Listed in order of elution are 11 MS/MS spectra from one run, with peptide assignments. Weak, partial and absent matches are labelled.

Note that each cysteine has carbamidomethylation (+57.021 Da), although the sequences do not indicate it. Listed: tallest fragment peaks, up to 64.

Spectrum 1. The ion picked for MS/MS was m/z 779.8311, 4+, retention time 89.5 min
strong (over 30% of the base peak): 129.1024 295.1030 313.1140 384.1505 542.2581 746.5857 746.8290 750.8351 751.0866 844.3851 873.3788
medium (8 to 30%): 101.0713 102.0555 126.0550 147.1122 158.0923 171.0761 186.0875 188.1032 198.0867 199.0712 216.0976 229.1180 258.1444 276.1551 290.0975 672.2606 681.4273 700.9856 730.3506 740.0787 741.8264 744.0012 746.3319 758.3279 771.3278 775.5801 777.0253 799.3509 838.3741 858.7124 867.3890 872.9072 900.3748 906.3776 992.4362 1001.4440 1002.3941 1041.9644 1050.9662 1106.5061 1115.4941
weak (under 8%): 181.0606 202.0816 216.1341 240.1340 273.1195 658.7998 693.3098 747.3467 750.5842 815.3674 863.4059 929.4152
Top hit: QSNASSDVEVEEKETS[+79.9663]VSKEDTDHEEK
Confidence: 75%
Alternative assignments: QSNASSDVEVEEKETSVS[+79.9663]KEDTDHEEK 10%
Too few site-determining ions to place the modification firmly.
Annotated peaks (top candidate): 101.0713 [a1] | 102.0555 [imm E] | 129.1024 [y1-H2O] | 147.1122 [y1] | 188.1032 [a2] | 198.0867 [b2-H2O] | 199.0712 [b2-NH3] | 216.0976 [b2] | 258.1444 [y2-H2O] | 273.1195 [internal SNA] | 276.1551 [y2] | 290.0975 [internal SSD] | 313.1140 [b3-NH3] | 384.1505 [b4-NH3] | 542.2581 [y4] | 658.7998 [y11^2+] | 672.2606 [b7-H2O] | 693.3098 [b13-H2O^2+] | 758.3279 [y6] | 771.3278 [b8-H2O] | 775.5801 [precursor-NH3^4+] | 900.3748 [b9-H2O] | 1001.4440 [y17-H3PO4^2+] | 1002.3941 [y8] | 1050.9662 [y18-H3PO4^2+] | 1115.4941 [y19-H3PO4^2+]

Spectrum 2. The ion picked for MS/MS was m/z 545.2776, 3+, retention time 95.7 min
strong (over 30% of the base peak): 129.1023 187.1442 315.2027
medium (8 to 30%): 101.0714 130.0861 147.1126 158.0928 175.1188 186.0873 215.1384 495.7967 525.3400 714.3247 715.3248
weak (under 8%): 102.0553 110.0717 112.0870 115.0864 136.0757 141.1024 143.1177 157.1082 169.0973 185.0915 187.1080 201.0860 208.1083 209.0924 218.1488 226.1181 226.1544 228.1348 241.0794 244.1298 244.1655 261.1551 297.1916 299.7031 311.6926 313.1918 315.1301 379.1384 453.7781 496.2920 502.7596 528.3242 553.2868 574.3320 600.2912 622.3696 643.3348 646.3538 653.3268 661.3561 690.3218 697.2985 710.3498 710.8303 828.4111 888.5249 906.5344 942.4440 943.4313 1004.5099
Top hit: TLNAETPKSS[+79.9663]PLPAK
Confidence: 85%
Alternative assignments: TLNAETPKS[+79.9663]SPLPAK 15%
Too few site-determining ions to place the modification firmly.
Molecular formula: C68H117N18O26P
Mass error: -0.9 ppm
Order not fixed by the main ion series: T1-L2, A4-E5, P7-S10, P11-L12
Annotated peaks (top candidate): 102.0553 [imm E] | 129.1023 [y1-H2O] | 130.0861 [y1-NH3] | 141.1024 [internal PA-CO] | 147.1126 [y1] | 158.0928 [internal NA-CO] | 169.0973 [internal PA] | 186.0873 [internal NA] | 187.1442 [a2] | 201.0860 [internal AE] | 215.1384 [b2] | 218.1488 [y2] | 226.1544 [internal PK] | 228.1348 [internal LN] | 297.1916 [y3-H2O] | 315.1301 [internal NAE] | 315.2027 [y3] | 453.7781 [y9-H3PO4^2+] | 502.7596 [y9^2+] | 525.3400 [y5] | 553.2868 [y10^2+] | 653.3268 [y12^2+] | 661.3561 [y13-H3PO4^2+] | 690.3218 [internal PKSS[+79.9663]PL] | 710.3498 [y13^2+] | 906.5344 [y9-H3PO4] | 1004.5099 [y9]

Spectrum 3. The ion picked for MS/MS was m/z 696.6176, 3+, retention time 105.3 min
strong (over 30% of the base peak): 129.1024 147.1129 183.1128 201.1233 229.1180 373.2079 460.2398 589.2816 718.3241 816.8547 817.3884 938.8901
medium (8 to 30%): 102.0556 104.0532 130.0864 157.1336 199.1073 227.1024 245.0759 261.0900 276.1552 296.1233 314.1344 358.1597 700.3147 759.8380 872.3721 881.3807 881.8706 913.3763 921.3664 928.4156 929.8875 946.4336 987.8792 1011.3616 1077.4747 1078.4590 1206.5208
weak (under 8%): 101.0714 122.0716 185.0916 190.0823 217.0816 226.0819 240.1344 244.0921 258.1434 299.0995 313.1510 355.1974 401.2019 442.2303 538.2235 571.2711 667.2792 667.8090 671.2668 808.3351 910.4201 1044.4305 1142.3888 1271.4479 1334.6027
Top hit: IDENS[+79.9663]DKEMEVEESPEK
Confidence: 99%
Alternative assignments: n/a
Molecular formula: C81H131N20O40PS
Mass error: +1.0 ppm
Order not fixed by the main ion series: N4-D6
Annotated peaks: 102.0556 [imm E] | 104.0532 [imm M] | 129.1024 [y1-H2O] | 130.0864 [y1-NH3] | 147.1129 [y1] | 185.0916 [internal SP] | 199.1073 [internal PE-CO] | 201.1233 [a2] | 217.0816 [internal ES] | 226.0819 [internal EN-H2O] | 227.1024 [internal PE] | 229.1180 [b2] | 244.0921 [internal EN] | 245.0759 [internal DE] | 258.1434 [y2-H2O] | 261.0900 [internal EM] | 276.1552 [y2] | 296.1233 [internal ESP-H2O] | 314.1344 [internal ESP] | 355.1974 [y3-H2O] | 358.1597 [b3] | 373.2079 [y3] | 442.2303 [y4-H2O] | 460.2398 [y4] | 571.2711 [y5-H2O] | 589.2816 [y5] | 667.8090 [y11^2+] | 700.3147 [y6-H2O] | 718.3241 [y6] | 759.8380 [y13-H3PO4^2+] | 816.8547 [y14-H3PO4^2+] | 817.3884 [y7] | 881.3807 [y15-H3PO4^2+] | 921.3664 [y15-H2O^2+] | 928.4156 [y8-H2O] | 938.8901 [y16-H3PO4^2+] | 946.4336 [y8] | 987.8792 [y16^2+] | 1011.3616 [b8] | 1044.4305 [b9-H3PO4] | 1077.4747 [y9] | 1206.5208 [y10] | 1271.4479 [b10] | 1334.6027 [y11]

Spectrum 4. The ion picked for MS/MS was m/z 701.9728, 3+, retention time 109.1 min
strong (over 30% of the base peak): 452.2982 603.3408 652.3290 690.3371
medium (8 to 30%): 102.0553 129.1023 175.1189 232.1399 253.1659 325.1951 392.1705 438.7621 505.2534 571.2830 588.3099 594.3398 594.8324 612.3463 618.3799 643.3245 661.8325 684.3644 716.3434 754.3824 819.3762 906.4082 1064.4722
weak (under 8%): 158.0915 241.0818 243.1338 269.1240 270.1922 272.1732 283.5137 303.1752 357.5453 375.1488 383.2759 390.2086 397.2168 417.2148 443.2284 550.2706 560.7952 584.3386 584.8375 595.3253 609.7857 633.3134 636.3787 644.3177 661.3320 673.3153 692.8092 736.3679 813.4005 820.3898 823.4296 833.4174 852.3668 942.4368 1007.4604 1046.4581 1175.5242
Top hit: S[+79.9663]SKSAGALEEGTSEGQLCGR
Confidence: 45%
Alternative assignments: SSKS[+79.9663]AGALEEGTSEGQLCGR 30%; SS[+79.9663]KSAGALEEGTSEGQLCGR 20%
Too few site-determining ions to place the modification firmly.
Annotated peaks (top candidate): 102.0553 [imm E] | 158.0915 [y1-NH3] | 175.1189 [y1] | 232.1399 [y2] | 375.1488 [internal EGTS] | 392.1705 [y3] | 443.2284 [b5-H3PO4] | 505.2534 [y4] | 571.2830 [b7-H3PO4] | 633.3134 [y5] | 684.3644 [b8-H3PO4] | 690.3371 [y6] | 819.3762 [y7] | 906.4082 [y8] | 1007.4604 [y9] | 1046.4581 [y10-H2O] | 1064.4722 [y10]

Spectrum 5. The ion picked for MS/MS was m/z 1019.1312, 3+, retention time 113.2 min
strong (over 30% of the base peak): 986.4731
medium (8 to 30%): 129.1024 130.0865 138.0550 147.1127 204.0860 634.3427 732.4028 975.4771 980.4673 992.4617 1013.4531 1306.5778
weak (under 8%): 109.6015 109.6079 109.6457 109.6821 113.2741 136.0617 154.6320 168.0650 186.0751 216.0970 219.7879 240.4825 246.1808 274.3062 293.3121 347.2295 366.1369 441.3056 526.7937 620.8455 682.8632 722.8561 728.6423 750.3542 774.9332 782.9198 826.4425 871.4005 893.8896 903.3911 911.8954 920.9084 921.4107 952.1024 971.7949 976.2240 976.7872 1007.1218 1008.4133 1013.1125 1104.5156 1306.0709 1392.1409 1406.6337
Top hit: TTPLRRPTETNPVTSNS[+79.9663]DEECNETVK
Confidence: 80%
Alternative assignments: TTPLRRPTETNPVTS[+79.9663]NSDEECNETVK 5%
Too few site-determining ions to place the modification firmly.
Annotated peaks (top candidate): 129.1024 [y1-H2O] | 130.0865 [y1-NH3] | 147.1127 [y1] | 216.0970 [internal TN] | 246.1808 [y2] | 347.2295 [y3] | 526.7937 [b9^2+] | 634.3427 [b11^2+] | 682.8632 [b12^2+] | 732.4028 [b13^2+] | 750.3542 [y6] | 782.9198 [b14^2+] | 826.4425 [b15^2+] | 975.4771 [b18-H3PO4^2+] | 986.4731 [precursor-H3PO4^3+] | 1008.4133 [y8] | 1013.1125 [precursor-H2O^3+] | 1013.4531 [precursor-NH3^3+] | 1104.5156 [b20-H3PO4^2+] | 1306.0709 [b23-H3PO4^2+] | 1306.5778 [b23-H3PO4^2+ 13C]

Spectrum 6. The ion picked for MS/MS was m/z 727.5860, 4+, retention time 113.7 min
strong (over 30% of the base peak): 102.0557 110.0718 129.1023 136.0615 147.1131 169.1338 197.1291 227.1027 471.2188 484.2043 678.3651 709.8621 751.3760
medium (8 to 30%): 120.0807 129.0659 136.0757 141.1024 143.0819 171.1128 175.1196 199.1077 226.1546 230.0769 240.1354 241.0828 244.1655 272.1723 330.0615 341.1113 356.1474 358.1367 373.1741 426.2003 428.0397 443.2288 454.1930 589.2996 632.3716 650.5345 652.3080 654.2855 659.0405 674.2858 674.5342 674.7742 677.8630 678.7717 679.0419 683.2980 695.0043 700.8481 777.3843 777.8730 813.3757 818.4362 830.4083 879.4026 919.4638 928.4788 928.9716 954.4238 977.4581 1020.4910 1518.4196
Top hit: AGDNIPEEQPVAST[+79.9663]PTTVSDGENKKDK
Confidence: 85%
Alternative assignments: n/a
Molecular formula: C117H192N33O51P
Mass error: -1.2 ppm
Order not fixed by the main ion series: A1-G2, D3-N4, P6-Q9, P10-V11, A12-T14, P15-V18, S19-D20, G21-E22, N23-D26
Annotated peaks: 102.0557 [imm E] | 129.0659 [b2] | 129.1023 [y1-H2O] | 147.1131 [y1] | 341.1113 [b4-NH3] | 356.1474 [internal PEE] | 358.1367 [b4] | 443.2288 [a5] | 454.1930 [b5-NH3] | 471.2188 [b5] | 484.2043 [internal PEEQ] | 632.3716 [y5] | 700.8481 [y13-H2O^2+] | 709.8621 [y13^2+] | 751.3760 [y14-H3PO4^2+] | 818.4362 [y7] | 830.4083 [y16-H3PO4^2+] | 879.4026 [y16^2+] | 928.4788 [y18-H3PO4^2+] | 954.4238 [b9] | 977.4581 [y18^2+] | 1020.4910 [y9]

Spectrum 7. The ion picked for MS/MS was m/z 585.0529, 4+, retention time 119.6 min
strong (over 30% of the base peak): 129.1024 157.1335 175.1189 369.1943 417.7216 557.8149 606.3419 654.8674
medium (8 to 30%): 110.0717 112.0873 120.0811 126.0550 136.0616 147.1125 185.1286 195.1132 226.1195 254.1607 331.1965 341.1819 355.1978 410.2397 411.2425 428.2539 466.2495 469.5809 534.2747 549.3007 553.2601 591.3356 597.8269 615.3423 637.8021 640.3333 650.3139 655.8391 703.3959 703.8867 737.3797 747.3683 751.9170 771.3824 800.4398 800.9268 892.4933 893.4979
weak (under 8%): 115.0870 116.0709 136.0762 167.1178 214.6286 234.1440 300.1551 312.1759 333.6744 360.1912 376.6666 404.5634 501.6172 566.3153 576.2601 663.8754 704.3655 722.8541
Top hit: ALDDKPPPPPPPVGNRPS[+79.9663]IHR
Confidence: 99%
Alternative assignments: n/a
Molecular formula: C101H162N31O31P
Mass error: +1.5 ppm
Order not fixed by the main ion series: A1-L2, D4-P6, P10-I19
Annotated peaks: 110.0717 [imm H] | 112.0873 [imm R-NH3] | 157.1335 [a2] | 167.1178 [b2-H2O] | 175.1189 [y1] | 185.1286 [b2] | 195.1132 [internal PP] | 254.1607 [internal RP] | 300.1551 [b3] | 312.1759 [y2] | 341.1819 [internal DKP] | 360.1912 [b7-H2O^2+] | 369.1943 [b7^2+] | 417.7216 [b8^2+] | 466.2495 [b9^2+] | 534.2747 [y14^3+] | 557.8149 [y10-H3PO4^2+] | 591.3356 [y5-H3PO4] | 606.3419 [y11-H3PO4^2+] | 640.3333 [b6] | 654.8674 [y12-H3PO4^2+] | 703.3959 [y13-H3PO4^2+] | 737.3797 [b7] | 751.9170 [y14-H3PO4^2+] | 800.4398 [y15-H3PO4^2+]

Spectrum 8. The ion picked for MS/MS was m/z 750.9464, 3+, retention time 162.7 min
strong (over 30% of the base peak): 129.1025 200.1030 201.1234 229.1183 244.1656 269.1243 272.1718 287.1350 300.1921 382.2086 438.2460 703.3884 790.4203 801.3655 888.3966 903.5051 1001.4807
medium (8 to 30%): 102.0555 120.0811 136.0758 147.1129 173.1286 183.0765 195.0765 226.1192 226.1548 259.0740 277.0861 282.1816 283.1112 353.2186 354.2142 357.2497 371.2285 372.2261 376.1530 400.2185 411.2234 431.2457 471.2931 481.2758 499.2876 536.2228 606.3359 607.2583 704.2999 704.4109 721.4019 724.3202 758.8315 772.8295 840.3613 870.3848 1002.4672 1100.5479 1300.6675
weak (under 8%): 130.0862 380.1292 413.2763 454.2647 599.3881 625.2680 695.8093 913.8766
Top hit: VEM[+15.9949]YS[+79.9663]GS[+79.9663]DDDDDFNKLPK
Confidence: 75%
Alternative assignments: VEM[+15.9949]Y[+79.9663]SGS[+79.9663]DDDDDFNKLPK 20%
Too few site-determining ions to place the modification firmly.
Annotated peaks (top candidate): 102.0555 [imm E] | 120.0811 [imm F] | 129.1025 [y1-H2O] | 130.0862 [y1-NH3] | 136.0758 [imm Y] | 147.1129 [y1] | 201.1234 [a2] | 226.1548 [y2-H2O] | 229.1183 [b2] | 244.1656 [y2] | 357.2497 [y3] | 376.1530 [b3] | 431.2457 [y7^2+] | 599.3881 [y5] | 695.8093 [y12-H3PO4^2+] | 724.3202 [y13-H3PO4^2+]

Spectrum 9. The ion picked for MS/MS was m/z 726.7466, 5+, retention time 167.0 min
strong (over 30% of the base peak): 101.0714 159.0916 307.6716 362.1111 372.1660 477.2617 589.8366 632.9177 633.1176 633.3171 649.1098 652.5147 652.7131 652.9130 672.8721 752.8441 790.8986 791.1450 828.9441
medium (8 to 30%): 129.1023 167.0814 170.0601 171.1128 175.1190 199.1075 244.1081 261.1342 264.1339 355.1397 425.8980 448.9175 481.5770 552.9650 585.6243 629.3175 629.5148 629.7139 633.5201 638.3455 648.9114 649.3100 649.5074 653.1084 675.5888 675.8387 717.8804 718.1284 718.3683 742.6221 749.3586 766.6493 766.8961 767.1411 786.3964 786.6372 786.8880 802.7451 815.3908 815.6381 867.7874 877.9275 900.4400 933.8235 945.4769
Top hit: WGQPPS[+79.9663]PTPVPRPPDADPNTPS[+79.9663]PKPLEGRPER
Confidence: 55%
Alternative assignments: WGQPPSPT[+79.9663]PVPRPPDADPNTPS[+79.9663]PKPLEGRPER 30%
Too few site-determining ions to place the modification firmly.
Annotated peaks (top candidate): 101.0714 [imm Q] | 159.0916 [imm W] | 175.1190 [y1] | 244.1081 [b2] | 307.6716 [y5^2+] | 355.1397 [b3-NH3] | 362.1111 [internal PPS[+79.9663]] | 372.1660 [b3] | 477.2617 [y8^2+] | 481.5770 [y12^3+] | 585.6243 [y15^3+] | 589.8366 [y10^2+] | 652.5147 [y29^5+] | 652.7131 [y29^5+ 13C] | 652.9130 [y29^5+ 13C2] | 653.1084 [y29^5+ 13C3] | 672.8721 [y12-H3PO4^2+] | 828.9441 [y15-H3PO4^2+] | 877.9275 [y15^2+] | 900.4400 [y24^3+]

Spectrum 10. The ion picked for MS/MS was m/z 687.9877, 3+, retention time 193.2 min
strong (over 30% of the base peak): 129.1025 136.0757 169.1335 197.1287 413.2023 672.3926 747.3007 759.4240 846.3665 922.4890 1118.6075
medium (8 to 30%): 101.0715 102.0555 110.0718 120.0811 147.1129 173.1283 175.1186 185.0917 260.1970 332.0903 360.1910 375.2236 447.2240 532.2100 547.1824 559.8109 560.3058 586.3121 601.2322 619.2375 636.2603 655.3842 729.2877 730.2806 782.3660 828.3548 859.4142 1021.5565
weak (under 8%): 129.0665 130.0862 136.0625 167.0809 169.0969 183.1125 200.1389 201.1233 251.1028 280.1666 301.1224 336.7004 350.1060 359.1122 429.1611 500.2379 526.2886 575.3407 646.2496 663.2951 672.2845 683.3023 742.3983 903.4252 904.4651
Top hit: S[+79.9663]LSM[+15.9949]DSQVPVYSPSIDLK
Confidence: 50%
Alternative assignments: SLS[+79.9663]M[+15.9949]DSQVPVYSPSIDLK 40%; SLSM[+15.9949]DS[+79.9663]QVPVYSPSIDLK 10%
Too few site-determining ions to place the modification firmly.
Annotated peaks (top candidate): 101.0715 [imm Q] | 129.1025 [y1-H2O] | 130.0862 [y1-NH3] | 136.0757 [imm Y] | 147.1129 [y1] | 167.0809 [internal SP-H2O] | 169.1335 [internal VP-CO] | 173.1283 [internal LS-CO] | 183.1125 [b2-H3PO4] | 185.0917 [internal SP] | 197.1287 [internal VP] | 201.1233 [internal LS] | 251.1028 [internal YS] | 260.1970 [y2] | 336.7004 [y6^2+] | 360.1910 [internal PVY] | 375.2236 [y3] | 413.2023 [internal PSID] | 447.2240 [internal PVYS] | 526.2886 [internal PSIDL] | 532.2100 [b5-H3PO4] | 559.8109 [y10^2+] | 575.3407 [y5] | 619.2375 [b6-H3PO4] | 672.3926 [y6] | 742.3983 [y7-NH3] | 747.3007 [b7-H3PO4] | 759.4240 [y7] | 846.3665 [b8-H3PO4] | 922.4890 [y8] | 1021.5565 [y9] | 1118.6075 [y10]

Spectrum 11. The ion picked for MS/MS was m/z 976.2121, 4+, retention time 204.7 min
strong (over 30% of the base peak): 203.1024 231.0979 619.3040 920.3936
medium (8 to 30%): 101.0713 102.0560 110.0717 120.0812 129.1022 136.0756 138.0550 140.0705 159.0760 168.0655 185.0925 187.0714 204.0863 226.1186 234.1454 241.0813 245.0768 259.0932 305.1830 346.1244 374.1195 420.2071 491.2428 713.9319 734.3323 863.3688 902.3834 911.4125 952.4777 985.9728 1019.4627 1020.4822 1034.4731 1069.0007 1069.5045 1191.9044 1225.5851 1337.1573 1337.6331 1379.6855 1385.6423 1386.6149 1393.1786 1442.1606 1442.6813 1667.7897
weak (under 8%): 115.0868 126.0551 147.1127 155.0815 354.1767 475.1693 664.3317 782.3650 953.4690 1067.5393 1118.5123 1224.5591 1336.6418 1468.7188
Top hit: TEDEEFLIQHLLQAPS[+79.9663]PPRTSGADGLVGEDGAADASK
Confidence: 98%
Alternative assignments: n/a
Molecular formula: C163H258N45O64P
Mass error: +3.5 ppm
Order not fixed by the main ion series: T1-E2, E5-L12, Q13-S16, P17-G25, G31-A32
Annotated peaks: 101.0713 [imm Q] | 102.0560 [imm E] | 110.0717 [imm H] | 120.0812 [imm F] | 129.1022 [y1-H2O] | 147.1127 [y1] | 159.0760 [internal AS] | 187.0714 [internal AD] | 203.1024 [a2] | 231.0979 [b2] | 234.1454 [y2] | 241.0813 [internal EE-H2O] | 245.0768 [internal ED] | 259.0932 [internal EE] | 305.1830 [y3] | 346.1244 [b3] | 374.1195 [internal EDE] | 420.2071 [y4] | 475.1693 [b4] | 491.2428 [y5] | 619.3040 [y7] | 734.3323 [y8] | 863.3688 [y9] | 902.3834 [y10-H2O] | 920.3936 [y10] | 985.9728 [y21^2+] | 1019.4627 [y11] | 1020.4822 [y22-H3PO4^2+] | 1069.0007 [y23-H3PO4^2+] | 1069.5045 [y23-H3PO4^2+ 13C] | 1224.5591 [y35^3+] | 1336.6418 [b25-H3PO4^2+] | 1337.6331 [b11-H2O] | 1385.6423 [b25^2+] | 1393.1786 [b26-H3PO4^2+] | 1442.1606 [b26^2+] | 1468.7188 [b12]

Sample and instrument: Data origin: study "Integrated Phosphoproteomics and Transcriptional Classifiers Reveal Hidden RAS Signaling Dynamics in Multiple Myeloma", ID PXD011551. The sample was taken from Homo sapiens. Sample conditions: health: multiple myeloma; strain: AMO-1; extract: phosphopeptide enrichment (Fe3+-IMAC). The digesting enzyme was trypsin. The instrument was Q Exactive Plus, and the fragmentation method was HCD.